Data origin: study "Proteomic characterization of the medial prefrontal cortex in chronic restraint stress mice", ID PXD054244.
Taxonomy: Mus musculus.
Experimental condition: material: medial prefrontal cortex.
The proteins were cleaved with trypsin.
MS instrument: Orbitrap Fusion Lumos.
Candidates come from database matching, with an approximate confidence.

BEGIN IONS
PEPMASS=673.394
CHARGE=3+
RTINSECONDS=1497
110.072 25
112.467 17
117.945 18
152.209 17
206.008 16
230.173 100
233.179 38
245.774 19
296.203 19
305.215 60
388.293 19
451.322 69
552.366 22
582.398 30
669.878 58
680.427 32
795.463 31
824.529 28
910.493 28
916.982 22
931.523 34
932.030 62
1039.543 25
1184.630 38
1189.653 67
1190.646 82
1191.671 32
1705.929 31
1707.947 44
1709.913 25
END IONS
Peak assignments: y1 +K[TMTpro] at 451.322 | y2 +T at 552.366 | y3 +Q at 680.427 | y4 +D at 795.463 | y5 +D at 910.493 | y6 +E at 1039.543 | b6++ at 669.878 | tag ion at 305.215
Proposed sequence: [TMTpro]-K[TMTpro]LEEDDQTK[TMTpro] 99%
Theoretical neutral mass: 2017.1513 Da
Share of listed intensity explained: 29%
Bond coverage: 6 of 8
Source protein: YEATS domain-containing protein 4 (Yeats4, Q9CR11)
Protein positions: 217-225
Observed mass: 2017.160 Da